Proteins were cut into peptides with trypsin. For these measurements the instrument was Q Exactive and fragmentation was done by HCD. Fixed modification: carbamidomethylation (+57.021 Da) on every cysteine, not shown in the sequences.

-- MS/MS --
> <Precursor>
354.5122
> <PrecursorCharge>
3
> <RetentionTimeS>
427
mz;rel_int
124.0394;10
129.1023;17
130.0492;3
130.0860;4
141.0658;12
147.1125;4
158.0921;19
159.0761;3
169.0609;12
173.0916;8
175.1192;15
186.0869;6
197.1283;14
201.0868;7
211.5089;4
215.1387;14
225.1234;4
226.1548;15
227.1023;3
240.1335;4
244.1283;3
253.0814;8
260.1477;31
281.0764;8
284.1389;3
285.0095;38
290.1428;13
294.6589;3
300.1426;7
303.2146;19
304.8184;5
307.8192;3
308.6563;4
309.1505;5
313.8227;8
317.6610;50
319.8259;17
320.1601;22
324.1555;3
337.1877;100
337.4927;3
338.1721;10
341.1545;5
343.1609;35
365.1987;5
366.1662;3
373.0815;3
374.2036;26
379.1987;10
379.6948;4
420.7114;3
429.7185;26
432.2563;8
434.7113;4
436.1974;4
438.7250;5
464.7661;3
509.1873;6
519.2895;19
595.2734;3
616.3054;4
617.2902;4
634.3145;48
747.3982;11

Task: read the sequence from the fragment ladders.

With m/z 354.5122 and charge 3+, the precursor has a neutral mass of 1060.515 Da.

y ions: C-terminus first, starting mass water plus a proton (19.018):
y1 175.1192: +156.1014 = R
y2 303.2146: +128.0954 = K
y3 432.2563: +129.0417 = E
y4 519.2895: +87.0332 = S
y5 634.3145: +115.0250 = D
y6 747.3982: +113.0837 = L/I
Last y ion to whole peptide (MH+): 314.12 = a gap that may be Q + W (this step gives no order)

Combined: [gap 314.12]LDSEKR. These steps give only the mass of each gap. I and L are not distinguished.

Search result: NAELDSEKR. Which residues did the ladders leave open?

Gap 314.12 -> NAE (314.123)
Peptide mass: 1060.515 Da (calculated).

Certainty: very high, 99%
Peak assignments:
158.0921: a2
169.0609: b2-NH3
173.0916: int. AE-CO
175.1192: y1
186.0869: b2
201.0868: int. AE
260.1477: y4(2+)
303.2146: y2
308.6563: y5-H2O(2+)
309.1505: y5-NH3(2+)
317.6610: y5(2+)
365.1987: y6-H2O(2+)
374.2036: y6(2+)
429.7185: y7-H2O(2+)
432.2563: y3
438.7250: y7(2+)
519.2895: y4
616.3054: y5-H2O
617.2902: y5-NH3
634.3145: y5
747.3982: y6